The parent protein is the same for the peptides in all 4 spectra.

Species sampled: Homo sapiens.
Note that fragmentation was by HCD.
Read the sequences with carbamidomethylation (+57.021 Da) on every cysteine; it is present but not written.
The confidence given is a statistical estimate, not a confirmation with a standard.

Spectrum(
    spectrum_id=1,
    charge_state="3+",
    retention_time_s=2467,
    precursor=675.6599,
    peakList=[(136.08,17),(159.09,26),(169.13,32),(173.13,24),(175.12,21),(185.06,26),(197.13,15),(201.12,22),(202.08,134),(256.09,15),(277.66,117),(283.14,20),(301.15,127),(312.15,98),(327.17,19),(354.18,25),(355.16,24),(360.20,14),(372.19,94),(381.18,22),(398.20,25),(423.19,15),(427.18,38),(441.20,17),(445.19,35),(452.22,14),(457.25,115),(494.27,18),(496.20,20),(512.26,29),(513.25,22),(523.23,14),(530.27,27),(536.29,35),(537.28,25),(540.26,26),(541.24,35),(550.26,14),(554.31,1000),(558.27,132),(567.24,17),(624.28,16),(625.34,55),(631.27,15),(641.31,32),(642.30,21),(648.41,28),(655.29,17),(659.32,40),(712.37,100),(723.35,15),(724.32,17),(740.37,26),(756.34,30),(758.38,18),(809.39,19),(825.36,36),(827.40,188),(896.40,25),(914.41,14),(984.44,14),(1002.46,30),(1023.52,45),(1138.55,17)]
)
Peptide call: SNVAWTVEDPVDSAPPGQR
Reliability: 99%
Matched peaks: 159.09 (imm. W); 169.13 (internal PV-CO); 173.13 (internal TV-CO); 175.12 (y1); 185.06 (b2-NH3); 197.13 (internal PV); 201.12 (internal TV); 202.08 (b2); 277.66 (y5++); 283.14 (b3-H2O); 301.15 (b3); 312.15 (internal DPV); 354.18 (b4-H2O); 355.16 (b4-NH3); 360.20 (y3); 372.19 (b4); 427.18 (internal DPVD); 441.20 (internal VEDP); 445.19 (internal TVED); 457.25 (y4); 512.26 (y10++); 530.27 (a5); 537.28 (y5-NH3); 540.26 (b5-H2O); 541.24 (b5-NH3); 554.31 (y5); 558.27 (b5); 625.34 (y6); 641.31 (b6-H2O); 659.32 (b6); 712.37 (y7); 740.37 (b7-H2O); 758.38 (b7); 809.39 (y8-H2O); 827.40 (y8); 984.44 (b9-H2O); 1002.46 (b9); 1023.52 (y10); 1138.55 (y11)

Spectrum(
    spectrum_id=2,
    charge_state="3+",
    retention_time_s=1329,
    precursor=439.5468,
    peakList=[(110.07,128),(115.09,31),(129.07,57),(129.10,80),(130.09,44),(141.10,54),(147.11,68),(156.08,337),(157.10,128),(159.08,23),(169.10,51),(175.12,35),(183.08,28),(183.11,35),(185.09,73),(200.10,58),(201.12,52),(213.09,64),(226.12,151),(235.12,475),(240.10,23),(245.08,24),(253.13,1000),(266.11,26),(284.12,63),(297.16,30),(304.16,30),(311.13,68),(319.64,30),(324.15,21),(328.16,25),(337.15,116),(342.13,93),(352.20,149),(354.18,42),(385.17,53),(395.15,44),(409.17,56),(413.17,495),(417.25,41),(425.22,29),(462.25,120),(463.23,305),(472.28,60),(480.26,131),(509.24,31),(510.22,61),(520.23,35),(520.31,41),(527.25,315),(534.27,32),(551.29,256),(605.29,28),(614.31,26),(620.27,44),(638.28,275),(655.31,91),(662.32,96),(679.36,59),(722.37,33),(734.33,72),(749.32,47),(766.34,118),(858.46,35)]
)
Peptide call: APDEPQQAQVPH
Reliability: 99%
Matched peaks: 110.07 (imm. H); 141.10 (a2); 156.08 (y1); 169.10 (b2); 185.09 (internal PD-CO); 200.10 (internal QA); 213.09 (internal PD); 226.12 (internal PQ); 235.12 (y2-H2O); 245.08 (internal DE); 253.13 (y2); 266.11 (b3-H2O); 284.12 (b3); 328.16 (internal QQA); 342.13 (internal PDE); 352.20 (y3); 354.18 (internal PQQ); 385.17 (a4); 395.15 (b4-H2O); 413.17 (b4); 425.22 (internal PQQA); 462.25 (y4-H2O); 463.23 (y4-NH3); 480.26 (y4); 510.22 (b5); 534.27 (y5-NH3); 551.29 (y5); 620.27 (b6-H2O); 638.28 (b6); 662.32 (y6-NH3); 679.36 (y6); 749.32 (b7-NH3); 766.34 (b7)

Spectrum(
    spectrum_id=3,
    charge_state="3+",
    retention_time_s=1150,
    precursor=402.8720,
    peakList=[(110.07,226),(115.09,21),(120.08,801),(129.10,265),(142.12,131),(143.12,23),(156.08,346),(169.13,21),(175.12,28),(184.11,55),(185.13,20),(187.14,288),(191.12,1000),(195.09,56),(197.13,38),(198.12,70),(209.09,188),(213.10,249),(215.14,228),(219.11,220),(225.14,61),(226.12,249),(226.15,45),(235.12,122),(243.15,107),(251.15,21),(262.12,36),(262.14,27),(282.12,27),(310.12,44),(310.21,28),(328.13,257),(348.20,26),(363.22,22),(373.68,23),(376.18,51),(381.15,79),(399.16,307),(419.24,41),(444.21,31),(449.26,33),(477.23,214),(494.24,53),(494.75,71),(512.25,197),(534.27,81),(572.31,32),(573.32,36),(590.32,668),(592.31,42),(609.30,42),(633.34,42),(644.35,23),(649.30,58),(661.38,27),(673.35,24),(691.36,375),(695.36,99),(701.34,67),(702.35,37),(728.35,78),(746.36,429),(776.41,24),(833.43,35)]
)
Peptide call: AFNKPHLAN(deam)GH
Reliability: 99%
Matched peaks: 110.07 (imm. H); 120.08 (imm. F); 156.08 (y1); 185.13 (internal LA); 191.12 (a2); 195.09 (y2-H2O); 213.10 (y2); 219.11 (b2); 226.15 (internal KP); 235.12 (internal PH); 243.15 (internal NK); 251.15 (internal HL); 262.12 (internal FN); 310.12 (y3-H2O); 328.13 (y3); 348.20 (internal PHL); 363.22 (internal KPH); 373.68 (y7++); 381.15 (y4-H2O); 399.16 (y4); 419.24 (internal PHLA); 494.75 (y9++); 512.25 (y5); 534.27 (internal PHLAN(deam)); 649.30 (y6); 695.36 (b6); 746.36 (y7)

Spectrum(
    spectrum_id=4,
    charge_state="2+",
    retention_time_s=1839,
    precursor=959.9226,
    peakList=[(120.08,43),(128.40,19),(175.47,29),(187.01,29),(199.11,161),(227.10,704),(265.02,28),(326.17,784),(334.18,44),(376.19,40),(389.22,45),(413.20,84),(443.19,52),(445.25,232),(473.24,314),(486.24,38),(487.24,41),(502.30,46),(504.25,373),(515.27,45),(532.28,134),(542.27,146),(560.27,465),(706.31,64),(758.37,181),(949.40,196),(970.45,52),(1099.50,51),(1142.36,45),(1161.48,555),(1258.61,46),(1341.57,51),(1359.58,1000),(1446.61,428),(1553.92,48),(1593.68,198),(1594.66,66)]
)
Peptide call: PEVFSPTPDENSDQNSR
Reliability: 99%
Matched peaks: 120.08 (imm. F); 199.11 (a2); 227.10 (b2); 326.17 (b3); 334.18 (internal VFS); 376.19 (y3); 445.25 (a4); 473.24 (b4); 486.24 (y4-H2O); 504.25 (y4); 532.28 (a5); 542.27 (b5-H2O); 560.27 (b5); 706.31 (y6); 758.37 (b7); 949.40 (y8); 970.45 (b9); 1099.50 (b10); 1161.48 (y10); 1341.57 (y12-H2O); 1359.58 (y12); 1446.61 (y13); 1593.68 (y14)

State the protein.
Mitotic interactor and substrate of PLK1 (MISP, Q8IVT2).

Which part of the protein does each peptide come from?
AFNKPHLANGH (233-243), APDEPQQAQVPH (513-524), PEVFSPTPDENSDQNSR (571-587), SNVAWTVEDPVDSAPPGQR (614-632).

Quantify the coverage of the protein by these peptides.
59 of 679 residues covered (9%).